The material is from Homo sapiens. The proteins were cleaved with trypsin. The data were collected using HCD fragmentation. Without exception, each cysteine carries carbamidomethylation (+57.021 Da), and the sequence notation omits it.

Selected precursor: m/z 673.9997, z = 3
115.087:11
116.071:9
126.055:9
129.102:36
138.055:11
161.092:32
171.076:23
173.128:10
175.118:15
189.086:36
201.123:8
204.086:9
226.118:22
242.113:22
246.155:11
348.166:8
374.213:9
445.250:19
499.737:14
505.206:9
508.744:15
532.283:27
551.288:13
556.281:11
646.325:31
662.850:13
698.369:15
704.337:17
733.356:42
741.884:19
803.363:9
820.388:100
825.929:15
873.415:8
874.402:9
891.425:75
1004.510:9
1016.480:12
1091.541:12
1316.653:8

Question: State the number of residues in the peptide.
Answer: Its length is 20 residues.

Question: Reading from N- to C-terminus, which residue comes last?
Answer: R, that is, arginine.

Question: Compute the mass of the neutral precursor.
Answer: It is 2018.977 Da, since (m/z − 1.00728) × 3 gives that value.

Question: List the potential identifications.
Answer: {"TSANMKAPQSLASSNSAQAR": 0.99}

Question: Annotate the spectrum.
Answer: 820.388 is y8; 891.425 is y9; 733.356 is y7; 189.086 is b2; 161.092 is a2; 646.325 is y6; 532.283 is y5; 171.076 is b2-H2O; 226.118 is PQ internal; 242.113 is b3-H2O; 445.250 is y4; 704.337 is b7; 508.744 is b10 2+; 175.118 is y1; 499.737 is b10-H2O 2+; 1016.480 is b10; 1091.541 is y11; 246.155 is y2; 556.281 is b11-H2O 2+; 173.128 is SL-CO internal; 1004.510 is y10; 374.213 is y3; 505.206 is b5; 803.363 is y8-NH3; 874.402 is y9-NH3; 873.415 is y9-H2O; 1316.653 is y13; 201.123 is SL internal

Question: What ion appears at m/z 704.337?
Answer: m/z 704.337 is labelled b7, which refers to the first 7 residues (TSANMKA), charge 1+.

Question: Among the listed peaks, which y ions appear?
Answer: y1, y2, y3, y4, y5, y6, y7, y8, y9, y10, y11 and y13.

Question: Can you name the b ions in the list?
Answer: b2, b5, b7 and b10.